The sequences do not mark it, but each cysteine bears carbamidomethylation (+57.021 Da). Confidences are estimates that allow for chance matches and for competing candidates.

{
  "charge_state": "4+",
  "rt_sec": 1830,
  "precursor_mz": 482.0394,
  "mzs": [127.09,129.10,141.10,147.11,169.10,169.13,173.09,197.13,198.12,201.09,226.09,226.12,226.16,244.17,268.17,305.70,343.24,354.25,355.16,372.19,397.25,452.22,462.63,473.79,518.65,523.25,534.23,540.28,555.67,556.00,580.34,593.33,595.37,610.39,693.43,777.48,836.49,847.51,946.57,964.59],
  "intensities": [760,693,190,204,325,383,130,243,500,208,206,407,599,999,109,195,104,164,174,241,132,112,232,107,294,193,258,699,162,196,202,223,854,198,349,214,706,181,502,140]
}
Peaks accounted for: 147.11 is y1, 244.17 is y2, 343.24 is y3, 610.39 is y6, 305.70 is y6²⁺, 836.49 is y8, 964.59 is y9, 595.37 is y11²⁺, 397.25 is y11³⁺, 693.43 is y13²⁺, 462.63 is y13³⁺, 777.48 is y15²⁺, 518.65 is y15³⁺, 372.19 is b3, 540.28 is b5, 129.10 is y1-H2O, 226.16 is y2-H2O, 946.57 is y9-H2O, 473.79 is y9-H2O²⁺, 226.12 is b2-NH3, 355.16 is b3-NH3, 452.22 is b4-NH3, 523.25 is b5-NH3, 141.10 is int PA-CO, 169.10 is int PA, 169.13 is int PV-CO, 173.09 is int AE-CO, 197.13 is int PV, 201.09 is int AE, 268.17 is int APV, 354.25 is int PKK, 580.34 is int PKKPE, 593.33 is int PEPAVV
Call: (carb)-KAEPAPVPKKPEPAVVPK
Reliability: weak
Competing matches: K(carb)AEPAPVPKKPEPAVVPK [very weak]
Localization is not certain.
Protein: Titin (TTN, A0ABM5EUM0) | Residues: 12701-12718 | Neutral mass: 1924.128 Da

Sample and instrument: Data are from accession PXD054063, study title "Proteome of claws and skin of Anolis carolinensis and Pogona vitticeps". The study covers Anolis carolinensis and Pogona vitticeps. Proteolytic enzyme: trypsin. These are HCD spectra acquired on Orbitrap Exploris 480.